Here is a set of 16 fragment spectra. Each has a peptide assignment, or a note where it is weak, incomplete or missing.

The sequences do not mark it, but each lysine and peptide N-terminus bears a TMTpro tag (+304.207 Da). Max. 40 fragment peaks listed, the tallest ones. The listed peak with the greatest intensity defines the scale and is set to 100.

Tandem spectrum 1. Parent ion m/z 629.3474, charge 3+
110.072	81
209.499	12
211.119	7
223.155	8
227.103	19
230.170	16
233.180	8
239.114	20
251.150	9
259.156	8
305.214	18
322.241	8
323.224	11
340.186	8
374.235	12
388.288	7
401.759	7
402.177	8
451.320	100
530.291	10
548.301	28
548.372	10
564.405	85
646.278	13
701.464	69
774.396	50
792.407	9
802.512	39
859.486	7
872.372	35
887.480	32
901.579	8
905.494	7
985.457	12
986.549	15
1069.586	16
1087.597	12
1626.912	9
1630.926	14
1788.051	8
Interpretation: S(+79.97)SSPELVTHLK
Match confidence: medium, 75%
Also possible: SSS(+79.97)PELVTHLK (very low, 15%); SS(+79.97)SPELVTHLK (very low, 5%)
Same sequence; the site is what is uncertain.
Measured neutral mass: 1885.020 Da
Peak annotations (top candidate):
| m/z | ion |
|---|---|
| 110.07 | Imm-H |
| 211.12 | TH-CO internal |
| 223.16 | HL-CO internal |
| 227.10 | PE internal |
| 239.11 | TH internal |
| 251.15 | HL internal |
| 305.21 | cleaved tag |
| 340.19 | PEL internal |
| 401.76 | y4^2 |
| 451.32 | y1 |
| 548.30 | b3-H3PO4 |
| 564.41 | y2 |
| 646.28 | b3 |
| 701.46 | y3 |
| 774.40 | b5-H3PO4 |
| 802.51 | y4 |
| 872.37 | b5 |
| 887.48 | b6-H3PO4 |
| 901.58 | y5 |
| 985.46 | b6 |
| 986.55 | b7-H3PO4 |
| 1087.60 | b8-H3PO4 |

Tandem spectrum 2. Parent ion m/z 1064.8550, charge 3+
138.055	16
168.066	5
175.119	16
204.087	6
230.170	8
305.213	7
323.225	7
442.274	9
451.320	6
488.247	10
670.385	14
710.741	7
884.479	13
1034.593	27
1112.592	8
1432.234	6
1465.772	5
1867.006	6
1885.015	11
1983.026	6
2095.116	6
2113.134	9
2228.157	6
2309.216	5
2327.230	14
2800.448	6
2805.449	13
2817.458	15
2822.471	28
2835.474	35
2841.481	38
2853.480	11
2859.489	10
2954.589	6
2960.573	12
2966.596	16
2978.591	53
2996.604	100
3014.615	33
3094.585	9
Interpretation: HLDVDLDRQS(+79.97)LS(+79.97)SIDKNPSER
Match confidence: very low, 35%
Also possible: HLDVDLDRQSLS(+79.97)S(+79.97)IDKNPSER (very low, 30%); HLDVDLDRQS(+79.97)LSS(+79.97)IDKNPSER (very low, 25%)
Same sequence; the site is what is uncertain.
Measured neutral mass: 3191.543 Da
Peak annotations (top candidate):
| m/z | ion |
|---|---|
| 175.12 | y1 |
| 305.21 | cleaved tag |
| 442.27 | b1 |
| 488.25 | y4 |
| 670.39 | b3 |
| 884.48 | b5 |
| 1034.59 | y6 |
| 1112.59 | b7 |
| 1465.77 | b10-H3PO4 |

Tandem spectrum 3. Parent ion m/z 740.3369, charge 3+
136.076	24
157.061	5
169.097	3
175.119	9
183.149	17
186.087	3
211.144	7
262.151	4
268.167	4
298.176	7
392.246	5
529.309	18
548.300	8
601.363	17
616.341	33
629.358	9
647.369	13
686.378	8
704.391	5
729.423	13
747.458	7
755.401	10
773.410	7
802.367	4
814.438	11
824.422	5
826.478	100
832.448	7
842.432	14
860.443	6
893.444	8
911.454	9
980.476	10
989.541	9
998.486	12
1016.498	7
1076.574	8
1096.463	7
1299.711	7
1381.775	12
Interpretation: SSS(+79.97)VGSS(+79.97)SSYPISPAVSR
Match confidence: very low, 20%
Also possible: SSS(+79.97)VGS(+79.97)SSSYPISPAVSR (very low, 20%); SS(+79.97)SVGSS(+79.97)SSYPISPAVSR (very low, 15%); SS(+79.97)SVGS(+79.97)SSSYPISPAVSR (very low, 15%); other (very low, 30%)
Same sequence; the site is what is uncertain.
Measured neutral mass: 2217.989 Da
Peak annotations (top candidate):
| m/z | ion |
|---|---|
| 136.08 | Imm-Y |
| 169.10 | PA internal |
| 175.12 | y1 |
| 183.15 | PI-CO internal |
| 211.14 | PI internal |
| 262.15 | y2 |
| 268.17 | PAV internal |
| 298.18 | PIS internal |
| 392.25 | b1 |
| 529.31 | y5 |
| 548.30 | b3-H3PO4 |
| 616.34 | y6 |
| 647.37 | b4-H3PO4 |
| 704.39 | b5-H3PO4 |
| 729.42 | y7 |
| 802.37 | b5 |
| 826.48 | y8 |
| 989.54 | y9 |
| 1076.57 | y10 |

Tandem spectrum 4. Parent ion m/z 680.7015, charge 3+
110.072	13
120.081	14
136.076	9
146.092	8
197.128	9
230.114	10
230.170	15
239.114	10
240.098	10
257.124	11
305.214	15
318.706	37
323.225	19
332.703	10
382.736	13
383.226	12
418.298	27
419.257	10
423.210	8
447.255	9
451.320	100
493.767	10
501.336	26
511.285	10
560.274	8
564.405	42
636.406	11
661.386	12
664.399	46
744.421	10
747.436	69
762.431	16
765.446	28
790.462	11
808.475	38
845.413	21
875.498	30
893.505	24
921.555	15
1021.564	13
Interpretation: LT(+79.97)YTQQLEDLK
Match confidence: high, 99%
Precursor mass error: -0.5 ppm
Measured neutral mass: 2039.083 Da
Peak annotations:
| m/z | ion |
|---|---|
| 136.08 | Imm-Y |
| 230.11 | TQ internal |
| 257.12 | QQ internal |
| 305.21 | cleaved tag |
| 418.30 | b1 |
| 451.32 | y1 |
| 501.34 | b2-H3PO4 |
| 564.41 | y2 |
| 664.40 | b3-H3PO4 |
| 765.45 | b4-H3PO4 |
| 790.46 | y4-H2O |
| 808.48 | y4 |
| 845.41 | b4-H2O |
| 893.51 | b5-H3PO4 |
| 921.56 | y5 |
| 1021.56 | b6-H3PO4 |

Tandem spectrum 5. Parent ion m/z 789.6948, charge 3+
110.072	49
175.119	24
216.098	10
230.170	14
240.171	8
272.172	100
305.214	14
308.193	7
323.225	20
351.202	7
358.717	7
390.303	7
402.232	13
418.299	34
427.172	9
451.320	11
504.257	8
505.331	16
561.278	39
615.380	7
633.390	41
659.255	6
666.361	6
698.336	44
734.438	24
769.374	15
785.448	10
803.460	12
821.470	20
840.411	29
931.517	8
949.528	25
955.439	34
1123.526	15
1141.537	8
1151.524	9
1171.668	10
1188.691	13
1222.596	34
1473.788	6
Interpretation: ISQTSQVS(+79.97)VDAAHGYS(+79.97)PR
Match confidence: medium, 80%
Also possible: ISQTS(+79.97)QVSVDAAHGYS(+79.97)PR (very low, 20%)
Same sequence; the site is what is uncertain.
Measured neutral mass: 2366.063 Da
Peak annotations (top candidate):
| m/z | ion |
|---|---|
| 110.07 | Imm-H |
| 175.12 | y1 |
| 216.10 | SQ internal |
| 272.17 | y2 |
| 305.21 | cleaved tag |
| 390.30 | a1 |
| 418.30 | b1 |
| 504.26 | y4-H3PO4 |
| 505.33 | b2 |
| 561.28 | y5-H3PO4 |
| 615.38 | b3-H2O |
| 633.39 | b3 |
| 659.26 | y5 |
| 698.34 | y6-H3PO4 |
| 734.44 | b4 |
| 769.37 | y7-H3PO4 |
| 803.46 | b5-H2O |
| 821.47 | b5 |
| 840.41 | y8-H3PO4 |
| 931.52 | b6-H2O |
| 949.53 | b6 |
| 955.44 | y9-H3PO4 |
| 1473.79 | b12-H3PO4 |

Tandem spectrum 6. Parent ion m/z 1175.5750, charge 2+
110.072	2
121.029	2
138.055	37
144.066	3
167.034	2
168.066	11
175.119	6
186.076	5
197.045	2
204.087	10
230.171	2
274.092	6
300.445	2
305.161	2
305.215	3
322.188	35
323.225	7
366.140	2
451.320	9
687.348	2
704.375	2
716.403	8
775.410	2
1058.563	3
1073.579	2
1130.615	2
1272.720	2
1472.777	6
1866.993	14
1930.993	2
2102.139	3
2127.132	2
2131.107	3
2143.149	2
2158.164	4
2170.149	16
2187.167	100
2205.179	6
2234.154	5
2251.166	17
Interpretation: S(+79.97)RADLTAEM(+15.99)ISAPLGDFR
Match confidence: fairly high, 85%
Also possible: other (very low, 15%)
Precursor mass error: -0.3 ppm
Measured neutral mass: 2349.135 Da
Peak annotations:
| m/z | ion |
|---|---|
| 175.12 | y1 |
| 305.16 | y2-NH3 |
| 305.22 | cleaved tag |
| 322.19 | y2 |
| 687.35 | y6-NH3 |
| 704.38 | y6 |
| 716.40 | b4-H3PO4 |
| 775.41 | y7 |
| 1058.56 | y10-CH4SO |
| 1130.62 | b8-H3PO4 |
| 1472.78 | y14-CH4SO |
| 1930.99 | b16-H3PO4 |

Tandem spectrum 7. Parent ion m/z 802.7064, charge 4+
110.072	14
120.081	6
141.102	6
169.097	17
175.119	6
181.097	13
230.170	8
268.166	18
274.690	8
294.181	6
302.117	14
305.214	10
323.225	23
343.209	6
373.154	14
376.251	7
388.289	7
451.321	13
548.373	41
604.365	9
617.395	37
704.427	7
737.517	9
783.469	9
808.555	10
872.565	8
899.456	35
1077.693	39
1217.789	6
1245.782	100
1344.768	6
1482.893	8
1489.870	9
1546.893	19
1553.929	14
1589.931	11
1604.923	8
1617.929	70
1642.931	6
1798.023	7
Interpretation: KAPATPAPM(+15.99)GAPTLPAVIPSS(+79.97)PK
Match confidence: high, 98%
Precursor mass error: +0.2 ppm
Measured neutral mass: 3206.796 Da
Peak annotations:
| m/z | ion |
|---|---|
| 141.10 | AP-CO internal |
| 169.10 | AP internal |
| 268.17 | PAV internal |
| 274.69 | y2^2 |
| 302.12 | PM(+15.99)G internal |
| 305.21 | cleaved tag |
| 373.15 | APM(+15.99)G internal |
| 451.32 | y1 |
| 548.37 | y2 |
| 617.40 | y3-H3PO4 |
| 704.43 | y4-H3PO4 |
| 737.52 | b1 |
| 808.56 | b2 |
| 899.46 | y5 |
| 1077.69 | b5 |
| 1217.79 | a7 |
| 1245.78 | b7 |
| 1482.89 | b10-CH4SO |
| 1489.87 | b9 |
| 1546.89 | b10 |
| 1553.93 | b11-CH4SO |
| 1589.93 | a11 |
| 1617.93 | b11 |
| 1798.02 | b13-H2O |

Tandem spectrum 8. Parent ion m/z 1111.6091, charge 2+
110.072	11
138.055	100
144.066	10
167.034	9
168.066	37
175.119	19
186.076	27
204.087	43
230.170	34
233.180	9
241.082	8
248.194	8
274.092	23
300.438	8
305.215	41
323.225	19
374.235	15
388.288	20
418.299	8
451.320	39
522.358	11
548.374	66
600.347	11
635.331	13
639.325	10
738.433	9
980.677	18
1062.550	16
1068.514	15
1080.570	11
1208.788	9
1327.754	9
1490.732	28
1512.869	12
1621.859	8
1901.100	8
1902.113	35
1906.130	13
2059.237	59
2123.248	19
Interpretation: S(+79.97)M(+15.99)FTFVEKPK
Match confidence: fairly high, 90%
Precursor mass error: -0.1 ppm
Measured neutral mass: 2221.204 Da
Peak annotations:
| m/z | ion |
|---|---|
| 305.22 | cleaved tag |
| 451.32 | y1 |
| 548.37 | y2 |
| 980.68 | y3 |
| 1208.79 | y5 |

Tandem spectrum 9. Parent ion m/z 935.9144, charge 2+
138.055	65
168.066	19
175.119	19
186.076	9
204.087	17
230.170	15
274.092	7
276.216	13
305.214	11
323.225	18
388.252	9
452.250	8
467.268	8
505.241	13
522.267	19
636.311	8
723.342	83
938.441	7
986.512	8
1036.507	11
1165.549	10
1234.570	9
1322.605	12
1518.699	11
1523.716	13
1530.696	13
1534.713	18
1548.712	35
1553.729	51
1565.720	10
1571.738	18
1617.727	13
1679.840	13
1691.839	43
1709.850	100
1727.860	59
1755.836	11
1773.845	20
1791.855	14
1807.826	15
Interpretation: M(+15.99)SS(+79.97)EVVDSNPYSR
Match confidence: medium, 80%
Also possible: M(+15.99)S(+79.97)SEVVDSNPYSR (very low, 20%)
Same sequence; the site is what is uncertain.
Measured neutral mass: 1869.814 Da
Peak annotations (top candidate):
| m/z | ion |
|---|---|
| 175.12 | y1 |
| 305.21 | cleaved tag |
| 452.25 | b1 |
| 505.24 | y4-NH3 |
| 522.27 | y4 |
| 636.31 | y5 |
| 723.34 | y6 |
| 1036.51 | y9 |
| 1165.55 | y10 |
| 1234.57 | y11-H3PO4 |

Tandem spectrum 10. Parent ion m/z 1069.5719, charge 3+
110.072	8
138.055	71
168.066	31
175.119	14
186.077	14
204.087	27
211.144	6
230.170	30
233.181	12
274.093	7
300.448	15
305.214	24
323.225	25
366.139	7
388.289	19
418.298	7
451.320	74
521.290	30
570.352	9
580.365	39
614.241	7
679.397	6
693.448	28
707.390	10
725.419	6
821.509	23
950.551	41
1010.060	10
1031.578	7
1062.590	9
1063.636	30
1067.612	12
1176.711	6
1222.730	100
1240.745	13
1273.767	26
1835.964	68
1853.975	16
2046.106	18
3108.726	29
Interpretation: TDSVKTPES(+79.97)EGNPLLEQLEK
Match confidence: fairly high, 90%
Also possible: TDSVKT(+79.97)PESEGNPLLEQLEK (very low, 10%)
Same sequence; the site is what is uncertain.
Precursor mass error: -0.1 ppm
Measured neutral mass: 3205.694 Da
Peak annotations (top candidate):
| m/z | ion |
|---|---|
| 211.14 | PL internal |
| 305.21 | cleaved tag |
| 451.32 | y1 |
| 521.29 | b2 |
| 570.35 | b5^2 |
| 580.37 | y2 |
| 679.40 | a4 |
| 693.45 | y3 |
| 707.39 | b4 |
| 821.51 | y4 |
| 950.55 | y5 |
| 1063.64 | y6 |
| 1176.71 | y7 |
| 1222.73 | b6-H2O |
| 1240.75 | b6 |
| 1273.77 | y8 |
| 1835.96 | b12-H3PO4 |
| 2046.11 | b14-H3PO4 |

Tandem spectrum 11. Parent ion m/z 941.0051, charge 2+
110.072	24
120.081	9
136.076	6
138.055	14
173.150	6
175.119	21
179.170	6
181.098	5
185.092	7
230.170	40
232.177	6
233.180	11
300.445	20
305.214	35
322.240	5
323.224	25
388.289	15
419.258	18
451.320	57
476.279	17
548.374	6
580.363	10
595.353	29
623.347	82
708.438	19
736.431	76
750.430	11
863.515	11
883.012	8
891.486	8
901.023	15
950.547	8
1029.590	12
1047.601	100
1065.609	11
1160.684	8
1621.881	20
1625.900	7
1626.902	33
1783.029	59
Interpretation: NGFLPSLS(+79.97)TEK
Match confidence: low, 60%
Also possible: NGFLPSLST(+79.97)EK (very low, 30%)
Same sequence; the site is what is uncertain.
Measured neutral mass: 1879.996 Da
Peak annotations (top candidate):
| m/z | ion |
|---|---|
| 120.08 | Imm-F |
| 185.09 | PS internal |
| 305.21 | cleaved tag |
| 419.26 | b1 |
| 451.32 | y1 |
| 476.28 | b2 |
| 580.36 | y2 |
| 595.35 | a3 |
| 623.35 | b3 |
| 708.44 | a4 |
| 736.43 | b4 |
| 750.43 | y4-H3PO4 |
| 863.52 | y5-H3PO4 |
| 950.55 | y6-H3PO4 |
| 1047.60 | y7-H3PO4 |
| 1160.68 | y8-H3PO4 |

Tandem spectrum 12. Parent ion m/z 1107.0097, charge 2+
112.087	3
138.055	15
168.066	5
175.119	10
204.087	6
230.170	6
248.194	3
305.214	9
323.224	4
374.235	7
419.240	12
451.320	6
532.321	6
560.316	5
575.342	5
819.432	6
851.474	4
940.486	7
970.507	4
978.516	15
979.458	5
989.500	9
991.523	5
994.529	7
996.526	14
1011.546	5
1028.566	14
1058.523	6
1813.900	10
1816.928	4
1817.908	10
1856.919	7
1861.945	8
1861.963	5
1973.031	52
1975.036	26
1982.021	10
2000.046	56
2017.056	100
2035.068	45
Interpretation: S(+79.97)WSTATS(+79.97)PLGGERPFR
Match confidence: medium, 75%
Also possible: SWS(+79.97)TATS(+79.97)PLGGERPFR (very low, 5%); other (very low, 20%)
Same sequence; the site is what is uncertain.
Measured neutral mass: 2212.005 Da
Peak annotations (top candidate):
| m/z | ion |
|---|---|
| 112.09 | Imm-R-NH3 |
| 175.12 | y1 |
| 305.21 | cleaved tag |
| 419.24 | y3 |
| 560.32 | b2-H3PO4 |
| 575.34 | y4 |
| 819.43 | b5-H3PO4 |
| 1011.55 | y9-NH3 |
| 1028.57 | y9 |

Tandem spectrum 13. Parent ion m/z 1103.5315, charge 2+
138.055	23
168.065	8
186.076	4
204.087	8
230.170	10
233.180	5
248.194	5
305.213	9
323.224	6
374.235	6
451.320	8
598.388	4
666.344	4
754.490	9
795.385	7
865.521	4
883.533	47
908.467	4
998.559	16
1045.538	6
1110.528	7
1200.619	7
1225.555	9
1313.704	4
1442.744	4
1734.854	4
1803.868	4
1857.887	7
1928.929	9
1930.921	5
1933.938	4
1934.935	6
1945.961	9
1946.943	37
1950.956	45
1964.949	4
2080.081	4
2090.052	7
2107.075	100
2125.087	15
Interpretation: S(+79.97)YEEISDDERFK
Match confidence: high, 99%
Precursor mass error: -0.2 ppm
Measured neutral mass: 2205.048 Da
Peak annotations:
| m/z | ion |
|---|---|
| 305.21 | cleaved tag |
| 451.32 | y1 |
| 598.39 | y2 |
| 666.34 | b3-H3PO4 |
| 754.49 | y3 |
| 795.39 | b4-H3PO4 |
| 865.52 | y4-H2O |
| 883.53 | y4 |
| 908.47 | b5-H3PO4 |
| 998.56 | y5 |
| 1110.53 | b7-H3PO4 |
| 1200.62 | y7 |
| 1225.56 | b8-H3PO4 |
| 1313.70 | y8 |
| 1442.74 | y9 |
| 1734.85 | y11 |

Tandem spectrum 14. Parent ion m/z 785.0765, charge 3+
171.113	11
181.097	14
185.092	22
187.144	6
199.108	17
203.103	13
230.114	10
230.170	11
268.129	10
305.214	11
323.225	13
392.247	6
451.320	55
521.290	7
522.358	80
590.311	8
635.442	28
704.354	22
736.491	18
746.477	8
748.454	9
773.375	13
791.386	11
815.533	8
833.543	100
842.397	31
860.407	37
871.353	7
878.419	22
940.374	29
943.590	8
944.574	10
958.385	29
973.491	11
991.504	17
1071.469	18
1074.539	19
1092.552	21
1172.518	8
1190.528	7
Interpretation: SES(+79.97)NSSITTTQPTIAK
Match confidence: fairly high, 95%
Precursor mass error: +0.2 ppm
Measured neutral mass: 2352.208 Da
Peak annotations:
| m/z | ion |
|---|---|
| 171.11 | PT-CO internal |
| 181.10 | PT-H2O internal |
| 185.09 | TT-H2O internal |
| 199.11 | PT internal |
| 203.10 | TT internal |
| 230.11 | TQ internal |
| 305.21 | cleaved tag |
| 392.25 | b1 |
| 451.32 | y1 |
| 521.29 | b2 |
| 522.36 | y2 |
| 590.31 | b3-H3PO4 |
| 635.44 | y3 |
| 704.35 | b4-H3PO4 |
| 736.49 | y4 |
| 791.39 | b5-H3PO4 |
| 815.53 | y5-H2O |
| 833.54 | y5 |
| 871.35 | b5-H2O |
| 878.42 | b6-H3PO4 |
| 943.59 | y6-H2O |
| 944.57 | y6-NH3 |
| 958.39 | b6-H2O |
| 991.50 | b7-H3PO4 |
| 1071.47 | b7-H2O |
| 1092.55 | b8-H3PO4 |
| 1172.52 | b8-H2O |
| 1190.53 | b8 |

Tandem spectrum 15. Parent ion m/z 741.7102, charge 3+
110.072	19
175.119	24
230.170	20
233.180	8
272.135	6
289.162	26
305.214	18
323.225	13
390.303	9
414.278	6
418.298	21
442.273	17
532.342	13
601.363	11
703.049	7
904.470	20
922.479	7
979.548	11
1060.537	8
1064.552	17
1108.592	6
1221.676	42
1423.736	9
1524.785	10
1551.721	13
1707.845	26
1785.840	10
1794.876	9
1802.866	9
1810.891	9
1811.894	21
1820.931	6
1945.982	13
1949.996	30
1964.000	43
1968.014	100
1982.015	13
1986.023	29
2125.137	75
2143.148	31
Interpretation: LNS(+79.97)TSDIEEKENR
Match confidence: fairly high, 95%
Precursor mass error: +0.5 ppm
Measured neutral mass: 2222.109 Da
Peak annotations:
| m/z | ion |
|---|---|
| 175.12 | y1 |
| 272.14 | y2-NH3 |
| 289.16 | y2 |
| 305.21 | cleaved tag |
| 390.30 | a1 |
| 418.30 | b1 |
| 532.34 | b2 |
| 601.36 | b3-H3PO4 |
| 904.47 | b6-H3PO4 |
| 979.55 | y5 |
| 1108.59 | y6 |
| 1221.68 | y7 |
| 1423.74 | y9 |
| 1524.79 | y10 |
| 1707.85 | y12-H3PO4 |

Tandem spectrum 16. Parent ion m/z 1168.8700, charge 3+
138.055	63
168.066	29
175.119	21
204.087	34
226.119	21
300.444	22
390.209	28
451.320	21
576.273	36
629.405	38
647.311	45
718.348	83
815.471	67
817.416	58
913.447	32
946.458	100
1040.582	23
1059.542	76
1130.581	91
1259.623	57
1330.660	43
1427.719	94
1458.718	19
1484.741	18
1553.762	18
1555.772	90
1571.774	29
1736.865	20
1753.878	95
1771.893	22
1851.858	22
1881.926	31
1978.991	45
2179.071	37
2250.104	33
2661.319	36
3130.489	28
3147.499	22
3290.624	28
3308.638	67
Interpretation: RVS(+79.97)GEPQQSGDGSLS(+79.97)PQAEAIEVAAGESAGR
Match confidence: high, 98%
Precursor mass error: -0.3 ppm
Measured neutral mass: 3503.588 Da
Peak annotations:
| m/z | ion |
|---|---|
| 175.12 | y1 |
| 226.12 | PQ internal |
| 390.21 | y4 |
| 576.27 | y6 |
| 629.41 | b3-H3PO4 |
| 647.31 | y7 |
| 718.35 | y8 |
| 815.47 | b5-H3PO4 |
| 817.42 | y9 |
| 913.45 | b5 |
| 946.46 | y10 |
| 1040.58 | b7-H3PO4 |
| 1059.54 | y11 |
| 1130.58 | y12 |
| 1259.62 | y13 |
| 1330.66 | y14 |
| 1427.72 | b11-H3PO4 |
| 1458.72 | y15 |
| 1484.74 | b12-H3PO4 |
| 1555.77 | y16 |
| 1571.77 | b13-H3PO4 |
| 1851.86 | b15-H3PO4 |
| 1881.93 | y20-H3PO4 |

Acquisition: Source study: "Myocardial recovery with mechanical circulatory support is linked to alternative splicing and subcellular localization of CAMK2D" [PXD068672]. The sample comes from Homo sapiens. Digest: trypsin. Acquired on Q Exactive HF-X. The software merged each recognised isotope cluster into one peak at charge 1.